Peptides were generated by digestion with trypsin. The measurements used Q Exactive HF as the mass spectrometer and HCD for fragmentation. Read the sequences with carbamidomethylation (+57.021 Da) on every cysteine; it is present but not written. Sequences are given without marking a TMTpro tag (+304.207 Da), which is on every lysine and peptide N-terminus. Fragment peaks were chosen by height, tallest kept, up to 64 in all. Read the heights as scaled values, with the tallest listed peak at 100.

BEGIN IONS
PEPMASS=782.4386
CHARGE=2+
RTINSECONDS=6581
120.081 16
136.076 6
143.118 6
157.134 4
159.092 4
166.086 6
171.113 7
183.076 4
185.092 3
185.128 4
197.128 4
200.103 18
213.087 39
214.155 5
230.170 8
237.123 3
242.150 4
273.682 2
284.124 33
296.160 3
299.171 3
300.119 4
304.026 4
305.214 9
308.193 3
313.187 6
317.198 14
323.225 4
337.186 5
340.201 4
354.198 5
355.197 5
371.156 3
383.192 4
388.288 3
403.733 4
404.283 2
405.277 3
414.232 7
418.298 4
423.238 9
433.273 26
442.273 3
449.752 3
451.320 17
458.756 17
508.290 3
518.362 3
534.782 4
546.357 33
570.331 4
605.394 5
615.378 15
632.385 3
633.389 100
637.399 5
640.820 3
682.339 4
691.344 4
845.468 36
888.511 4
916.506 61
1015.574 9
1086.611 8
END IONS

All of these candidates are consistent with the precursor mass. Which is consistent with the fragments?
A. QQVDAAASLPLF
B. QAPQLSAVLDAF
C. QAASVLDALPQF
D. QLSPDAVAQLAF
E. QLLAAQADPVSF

Result: D, QLSPDAVAQLAF. Ion matches (b and y): 2 for A, 3 for B, 2 for C, 9 for D and 3 for E.

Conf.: high, 99%
Fragment ions:
* 120.081 = immonium F
* 143.118 = internal AV-CO
* 157.134 = internal LA-CO
* 166.086 = y1
* 171.113 = internal AV
* 185.092 = internal SP
* 185.128 = internal LA
* 200.103 = internal AQ
* 213.087 = internal PD
* 214.155 = internal QL-CO
* 237.123 = y2
* 242.150 = internal QL
* 284.124 = internal PDA
* 299.171 = internal VAQ
* 300.119 = internal SPD
* 305.214 = tag ion
* 313.187 = internal AQL
* 371.156 = internal SPDA
* 383.192 = internal PDAV
* 405.277 = a1
* 433.273 = b1
* 518.362 = a2
* 546.357 = b2
* 605.394 = a3
* 615.378 = b3-H2O
* 633.389 = b3
* 845.468 = b5
* 888.511 = a6
* 916.506 = b6
* 1015.574 = b7
* 1086.611 = b8